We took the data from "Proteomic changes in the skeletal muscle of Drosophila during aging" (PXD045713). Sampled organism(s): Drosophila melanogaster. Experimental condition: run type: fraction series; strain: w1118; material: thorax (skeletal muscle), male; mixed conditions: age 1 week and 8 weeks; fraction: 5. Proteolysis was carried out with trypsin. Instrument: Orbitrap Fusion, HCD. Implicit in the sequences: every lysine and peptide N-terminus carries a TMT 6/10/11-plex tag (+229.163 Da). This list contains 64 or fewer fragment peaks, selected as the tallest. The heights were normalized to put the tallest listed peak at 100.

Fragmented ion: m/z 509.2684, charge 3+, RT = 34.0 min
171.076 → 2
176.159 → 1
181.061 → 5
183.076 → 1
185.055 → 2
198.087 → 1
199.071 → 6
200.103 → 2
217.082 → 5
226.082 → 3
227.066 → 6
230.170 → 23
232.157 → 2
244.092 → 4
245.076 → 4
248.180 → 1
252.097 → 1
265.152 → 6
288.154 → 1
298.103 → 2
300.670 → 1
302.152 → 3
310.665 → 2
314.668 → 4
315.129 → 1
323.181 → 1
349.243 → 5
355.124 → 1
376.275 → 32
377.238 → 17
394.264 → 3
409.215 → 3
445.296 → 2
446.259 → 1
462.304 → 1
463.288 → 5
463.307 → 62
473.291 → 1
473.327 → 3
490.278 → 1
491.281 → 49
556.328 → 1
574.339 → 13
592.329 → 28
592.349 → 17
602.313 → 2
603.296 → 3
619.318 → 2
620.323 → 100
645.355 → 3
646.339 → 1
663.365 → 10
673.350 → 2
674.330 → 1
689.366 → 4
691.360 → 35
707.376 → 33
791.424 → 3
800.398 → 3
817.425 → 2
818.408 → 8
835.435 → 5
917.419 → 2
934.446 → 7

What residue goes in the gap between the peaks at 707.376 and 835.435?
Subtraction gives 128.059, which matches the residue mass of glutamine (Q) (128.059).

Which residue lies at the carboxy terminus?
Residue: lysine (K).

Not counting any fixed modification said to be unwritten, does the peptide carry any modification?
None to report.

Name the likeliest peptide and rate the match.
FNEAQDESK (confident, 99%)

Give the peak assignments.
199.071 int ES-H2O
200.103 int AQ
217.082 int ES
226.082 int NE-H2O
227.066 int DE-H2O
230.170 cleaved tag
232.157 y2++
244.092 int NE
245.076 int DE
315.129 int NEA
349.243 a1
376.275 y1
377.238 b1
409.215 y5-H2O++
445.296 y2-H2O
463.288 a2
463.307 y2
491.281 b2
574.339 y3-H2O
592.329 a3
592.349 y3
602.313 b3-H2O
603.296 b3-NH3
620.323 b3
663.365 a4
673.350 b4-H2O
674.330 b4-NH3
689.366 y4-H2O
691.360 b4
707.376 y4
817.425 y5-H2O
818.408 y5-NH3
835.435 y5
917.419 b6-NH3
934.446 b6

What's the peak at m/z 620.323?
m/z 620.323, ion b3, the first 3 residues (FNE), charge 1+.

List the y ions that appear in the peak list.
y1, y2, y3, y4 and y5.